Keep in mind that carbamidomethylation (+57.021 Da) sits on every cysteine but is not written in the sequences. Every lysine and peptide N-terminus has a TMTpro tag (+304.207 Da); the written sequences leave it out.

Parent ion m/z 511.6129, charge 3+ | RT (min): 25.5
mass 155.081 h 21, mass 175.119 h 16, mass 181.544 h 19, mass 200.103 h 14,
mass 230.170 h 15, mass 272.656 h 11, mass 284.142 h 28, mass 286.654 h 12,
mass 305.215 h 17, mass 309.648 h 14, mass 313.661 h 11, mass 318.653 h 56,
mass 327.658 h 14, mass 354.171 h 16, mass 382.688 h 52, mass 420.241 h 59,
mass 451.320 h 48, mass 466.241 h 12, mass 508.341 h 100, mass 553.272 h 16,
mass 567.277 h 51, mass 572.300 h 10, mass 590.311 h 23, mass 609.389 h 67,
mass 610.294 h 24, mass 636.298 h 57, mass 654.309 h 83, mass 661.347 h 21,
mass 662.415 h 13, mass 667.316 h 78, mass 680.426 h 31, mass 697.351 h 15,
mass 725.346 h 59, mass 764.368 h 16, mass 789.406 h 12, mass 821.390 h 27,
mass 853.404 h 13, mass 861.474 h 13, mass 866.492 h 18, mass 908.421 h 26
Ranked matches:
* DM(ox)SAQATGK (99%)
Modifications: oxidation on M2 | Precursor error: +0.5 ppm | Intensity explained: 56% | From protein: Alanine--tRNA ligase, cytoplasmic (Aars1, Q8BGQ7) | Position in protein: 935-943 | Species: Mus musculus | Observed mass: 1531.817 Da | Order not shown by the fragments: none
Fragment ions: 508.341 -> y2 | 654.309 -> b3 | 609.389 -> y3 | 725.346 -> b4 | 420.241 -> b1 | 636.298 -> b3-H2O | 567.277 -> b2 | 451.320 -> y1 | 680.426 -> y4 | 590.311 -> b3-CH4SO | 661.347 -> b4-CH4SO | 305.215 -> intact tag | 697.351 -> a4 | 200.103 -> internal AQ | 853.404 -> b5 | 662.415 -> y4-H2O | 789.406 -> b5-CH4SO

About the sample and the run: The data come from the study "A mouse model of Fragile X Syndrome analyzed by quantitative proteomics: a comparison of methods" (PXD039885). Sampled organism(s): Mus musculus. Sample conditions: material: cerebellum; tmt mix: wild type and Fmr1 knockout. The digest was prepared with trypsin. The fragmentation method was HCD, and the measurements were made on Orbitrap Eclipse.